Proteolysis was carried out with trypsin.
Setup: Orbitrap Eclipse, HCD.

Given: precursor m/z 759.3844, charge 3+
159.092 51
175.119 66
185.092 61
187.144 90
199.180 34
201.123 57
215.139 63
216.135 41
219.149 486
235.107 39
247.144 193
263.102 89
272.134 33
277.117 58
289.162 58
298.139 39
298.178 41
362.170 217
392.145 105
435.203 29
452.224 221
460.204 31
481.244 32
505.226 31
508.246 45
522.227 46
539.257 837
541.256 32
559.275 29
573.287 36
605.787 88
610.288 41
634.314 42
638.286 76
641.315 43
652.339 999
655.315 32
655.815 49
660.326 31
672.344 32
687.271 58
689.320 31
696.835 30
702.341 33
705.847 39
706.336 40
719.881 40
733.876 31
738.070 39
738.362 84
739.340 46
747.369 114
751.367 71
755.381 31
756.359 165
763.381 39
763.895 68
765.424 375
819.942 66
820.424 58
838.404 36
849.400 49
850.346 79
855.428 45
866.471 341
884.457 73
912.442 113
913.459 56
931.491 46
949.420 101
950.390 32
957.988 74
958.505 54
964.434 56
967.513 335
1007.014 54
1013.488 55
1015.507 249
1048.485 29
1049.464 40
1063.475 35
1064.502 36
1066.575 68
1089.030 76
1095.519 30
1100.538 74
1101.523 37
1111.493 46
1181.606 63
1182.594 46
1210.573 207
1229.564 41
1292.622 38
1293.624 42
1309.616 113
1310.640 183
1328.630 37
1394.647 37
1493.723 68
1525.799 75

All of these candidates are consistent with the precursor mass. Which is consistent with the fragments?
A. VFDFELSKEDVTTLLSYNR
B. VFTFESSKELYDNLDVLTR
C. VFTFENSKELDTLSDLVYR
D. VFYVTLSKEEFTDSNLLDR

Candidate A, VFDFELSKEDVTTLLSYNR.

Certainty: 99%
Marked peaks:
ion	m/z
y5	652.339
y4	539.257
a2	219.149
y6	765.424
y7	866.471
y8	967.513
y17++	1015.507
y3	452.224
b3	362.170
b10	1210.573
b2	247.144
y11	1310.640
b13++	756.359
b13-H2O++	747.369
b11	1309.616
int(DFE)	392.145
int(TL-CO)	187.144
int(FD)	263.102
b10++	605.787
y18++	1089.030
b5	638.286
y13	1525.799
y16++	957.988
y15++	884.457
b6	751.367
y9	1066.575
b13-H2O	1493.723
y1	175.119
y14++	819.942
y10	1181.606
int(TL)	215.139
y2	289.162
int(FE)	277.117
int(LS)	201.123
y17-NH3++	1007.014
b11++ iso1	655.815
y4-NH3	522.227
y11-NH3	1293.624
int(SK)	216.135
a5	610.288
y12++	719.881
b12++	705.847
int(FD-CO)	235.107
b11-NH3	1292.622
b7	838.404
y2-NH3	272.134
b11++	655.315
int(DFEL)	505.226
int(SKED)	460.204
b12-H2O++	696.835
b9	1095.519
y3-NH3	435.203